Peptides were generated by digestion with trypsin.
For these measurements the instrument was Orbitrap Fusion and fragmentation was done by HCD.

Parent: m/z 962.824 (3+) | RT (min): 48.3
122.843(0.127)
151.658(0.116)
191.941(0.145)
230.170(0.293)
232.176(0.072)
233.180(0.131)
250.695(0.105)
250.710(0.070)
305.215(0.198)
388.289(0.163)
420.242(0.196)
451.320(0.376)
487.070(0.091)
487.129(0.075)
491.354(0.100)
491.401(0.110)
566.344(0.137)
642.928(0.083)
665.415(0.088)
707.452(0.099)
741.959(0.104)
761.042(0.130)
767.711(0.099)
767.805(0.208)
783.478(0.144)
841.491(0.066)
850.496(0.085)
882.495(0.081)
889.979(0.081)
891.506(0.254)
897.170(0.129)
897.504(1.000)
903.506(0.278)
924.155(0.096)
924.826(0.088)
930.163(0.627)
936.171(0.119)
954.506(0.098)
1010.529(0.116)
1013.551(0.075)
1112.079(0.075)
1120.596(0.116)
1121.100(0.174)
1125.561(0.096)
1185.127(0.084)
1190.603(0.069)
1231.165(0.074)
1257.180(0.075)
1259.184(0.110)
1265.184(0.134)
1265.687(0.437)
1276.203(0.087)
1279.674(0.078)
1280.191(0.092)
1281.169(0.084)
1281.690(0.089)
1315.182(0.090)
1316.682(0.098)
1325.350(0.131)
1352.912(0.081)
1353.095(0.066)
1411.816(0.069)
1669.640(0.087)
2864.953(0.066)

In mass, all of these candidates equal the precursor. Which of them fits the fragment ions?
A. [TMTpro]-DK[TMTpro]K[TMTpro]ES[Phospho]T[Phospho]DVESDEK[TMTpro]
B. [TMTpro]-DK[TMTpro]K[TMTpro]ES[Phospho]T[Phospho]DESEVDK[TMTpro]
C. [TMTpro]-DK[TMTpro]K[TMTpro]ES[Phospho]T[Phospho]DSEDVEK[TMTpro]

Option B, [TMTpro]-DK[TMTpro]K[TMTpro]ES[Phospho]T[Phospho]DESEVDK[TMTpro].

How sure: 99%
Marked peaks:
y(1)	451.320
y(2)	566.344
y(3)	665.415
y(6)	1010.529
y(7)	1125.561
b(1)	420.242
b(3)^2	642.928
b(4)^2	707.452
y(12)-98^2	1185.127
b(5)-98^2	741.959
b(7)-98^2	889.979
b(8)-98^2	954.506
b(11)-98^2	1112.079
precursor-98^3	930.163
tag ion	305.215